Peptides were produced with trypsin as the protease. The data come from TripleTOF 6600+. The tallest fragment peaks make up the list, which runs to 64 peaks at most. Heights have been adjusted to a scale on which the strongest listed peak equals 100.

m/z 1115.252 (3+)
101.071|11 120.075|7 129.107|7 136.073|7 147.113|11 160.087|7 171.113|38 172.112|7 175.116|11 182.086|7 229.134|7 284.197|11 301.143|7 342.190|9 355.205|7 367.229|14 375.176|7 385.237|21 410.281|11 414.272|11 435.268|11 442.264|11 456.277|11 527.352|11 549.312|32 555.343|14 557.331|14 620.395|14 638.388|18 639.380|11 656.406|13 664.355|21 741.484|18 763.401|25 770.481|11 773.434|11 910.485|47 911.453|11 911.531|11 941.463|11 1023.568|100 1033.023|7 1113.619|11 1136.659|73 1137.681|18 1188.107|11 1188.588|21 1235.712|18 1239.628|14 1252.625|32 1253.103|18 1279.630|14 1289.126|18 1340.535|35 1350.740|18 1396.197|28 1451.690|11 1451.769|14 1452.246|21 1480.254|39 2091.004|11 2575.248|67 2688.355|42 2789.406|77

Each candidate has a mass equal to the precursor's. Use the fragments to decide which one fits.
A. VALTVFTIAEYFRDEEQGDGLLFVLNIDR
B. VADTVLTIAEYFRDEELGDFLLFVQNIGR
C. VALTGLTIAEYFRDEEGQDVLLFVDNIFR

Option C.

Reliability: 90%
Peaks accounted for: 1023.568 = y8 | 2789.406 = y23 | 1136.659 = y9 | 2575.248 = y21 | 910.485 = y7 | 2688.355 = y22 | 1480.254 = y25^2+ | 171.113 = b2 | 1252.625 = y20^2+ | 549.312 = y4 | 763.401 = y6 | 385.237 = b4 | 638.388 = b7-H2O | 1350.740 = y11 | 1235.712 = y10 | 367.229 = b4-H2O | 555.343 = b6 | 1279.630 = y21-NH3^2+ | 656.406 = b7 | 101.071 = Q immonium | 175.116 = y1 | 284.197 = b3 | 414.272 = a5 | 435.268 = y3 | 442.264 = b5 | 1188.107 = y19^2+ | 2091.004 = b19-H2O | 1033.023 = y17^2+ | 136.073 = Y immonium